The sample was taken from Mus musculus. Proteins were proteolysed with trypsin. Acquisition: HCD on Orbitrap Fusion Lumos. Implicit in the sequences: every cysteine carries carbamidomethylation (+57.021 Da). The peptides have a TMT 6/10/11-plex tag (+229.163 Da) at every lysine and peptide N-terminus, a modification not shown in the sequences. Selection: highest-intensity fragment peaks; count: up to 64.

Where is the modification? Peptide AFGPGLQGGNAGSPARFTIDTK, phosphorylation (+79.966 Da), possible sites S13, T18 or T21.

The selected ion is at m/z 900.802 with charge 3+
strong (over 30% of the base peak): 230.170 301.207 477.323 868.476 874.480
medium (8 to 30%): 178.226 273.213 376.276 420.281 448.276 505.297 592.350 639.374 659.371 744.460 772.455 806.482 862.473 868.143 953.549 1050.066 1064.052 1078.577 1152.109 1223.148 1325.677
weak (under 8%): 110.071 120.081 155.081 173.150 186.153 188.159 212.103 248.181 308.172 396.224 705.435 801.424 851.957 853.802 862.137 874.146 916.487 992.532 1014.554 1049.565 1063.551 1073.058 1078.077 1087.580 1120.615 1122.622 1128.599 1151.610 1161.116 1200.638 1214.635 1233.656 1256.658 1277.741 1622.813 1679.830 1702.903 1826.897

The peptide is AFGPGLQGGNAGS(+79.97)PARFTIDTK; the site is S13. The fragment evidence, y9++ at 639.374, y5+ at 806.482 and y6+ at 953.549, agrees with S13 but not with T18. Fits S13, not T21: y2+ at 477.323, y3+ at 592.350 and y9++ at 639.374.

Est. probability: 99%
Fragment ions: 376.276 [y1+], 477.323 [y2+], 592.350 [y3+], 705.435 [y4+], 806.482 [y5+], 953.549 [y6+], 1277.741 [y9+], 639.374 [y9++], 301.207 [b1+], 448.276 [b2+], 505.297 [b3+], 659.371 [b5+], 772.455 [b6+], 1014.554 [b9+], 1128.599 [b10+], 1256.658 [b12+], 1702.903 [y15-H3PO4+], 851.957 [y15-H3PO4++], 1049.565 [y19-H3PO4++], 1078.077 [y20-H3PO4++], 1151.610 [y21-H3PO4++], 1325.677 [b13-H3PO4+], 1063.551 [b20-H3PO4++], 273.213 [a1+], 420.281 [a2+], 744.460 [a6+], 868.143 [precursor-H3PO4+++], 155.081 [internal-GP], 212.103 [internal-GPG], 396.224 [internal-PGLQ], 120.081 [Imm-F], 230.170 [intact tag], 1064.052 [b20-H3PO4++ 13C], 1078.577 [y20-H3PO4++ 13C], 1152.109 [y21-H3PO4++ 13C]